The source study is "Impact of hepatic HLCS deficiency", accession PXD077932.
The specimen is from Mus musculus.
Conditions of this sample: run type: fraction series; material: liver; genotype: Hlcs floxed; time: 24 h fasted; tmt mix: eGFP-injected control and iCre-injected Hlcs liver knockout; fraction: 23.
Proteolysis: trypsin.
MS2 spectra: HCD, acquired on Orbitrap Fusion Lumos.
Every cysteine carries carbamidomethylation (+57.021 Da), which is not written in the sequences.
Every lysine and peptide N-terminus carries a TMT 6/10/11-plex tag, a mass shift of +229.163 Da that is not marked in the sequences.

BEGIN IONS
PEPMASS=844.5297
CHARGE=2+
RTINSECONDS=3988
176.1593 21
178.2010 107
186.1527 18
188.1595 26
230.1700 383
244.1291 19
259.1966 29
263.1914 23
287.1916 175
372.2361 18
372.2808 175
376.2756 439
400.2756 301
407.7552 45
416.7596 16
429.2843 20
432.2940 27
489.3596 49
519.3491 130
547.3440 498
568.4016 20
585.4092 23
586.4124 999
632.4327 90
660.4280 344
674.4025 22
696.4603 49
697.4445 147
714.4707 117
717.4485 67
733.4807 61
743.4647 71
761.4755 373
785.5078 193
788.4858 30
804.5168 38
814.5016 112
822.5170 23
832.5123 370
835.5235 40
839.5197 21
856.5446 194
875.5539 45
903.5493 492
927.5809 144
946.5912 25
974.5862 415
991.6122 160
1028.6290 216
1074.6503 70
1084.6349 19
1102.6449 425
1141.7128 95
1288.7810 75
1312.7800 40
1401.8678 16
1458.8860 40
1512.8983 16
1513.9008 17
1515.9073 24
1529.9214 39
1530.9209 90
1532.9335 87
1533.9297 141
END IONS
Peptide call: GLFLTAAAQPLK (confident)
Mods: only the fixed ones; Formula: C74[13C]8H136N16[15N]2O19; Calculated monoisotopic mass: 1687.0438 Da; Bond coverage: 11 of 11; Source protein: Triokinase/FMN cyclase (Tkfc, Q8VC30)
Explained peaks: 230.1700 (cleaved tag) | 244.1291 (int. TAA) | 259.1966 (a1) | 287.1916 (b1) | 372.2808 (a2) | 376.2756 (y1) | 400.2756 (b2) | 489.3596 (y2) | 519.3491 (a3) | 547.3440 (b3) | 568.4016 (y3-18) | 586.4124 (y3) | 632.4327 (a4) | 660.4280 (b4) | 696.4603 (y4-18) | 697.4445 (y4-17) | 714.4707 (y4) | 733.4807 (a5) | 743.4647 (b5-18) | 761.4755 (b5) | 785.5078 (y5) | 804.5168 (a6) | 814.5016 (b6-18) | 832.5123 (b6) | 835.5235 (precursor-18^2) | 839.5197 (y6-17) | 856.5446 (y6) | 875.5539 (a7) | 903.5493 (b7) | 927.5809 (y7) | 946.5912 (a8) | 974.5862 (b8) | 1028.6290 (y8) | 1074.6503 (a9) | 1084.6349 (b9-18) | 1102.6449 (b9) | 1141.7128 (y9) | 1288.7810 (y10) | 1312.7800 (b11) | 1401.8678 (y11)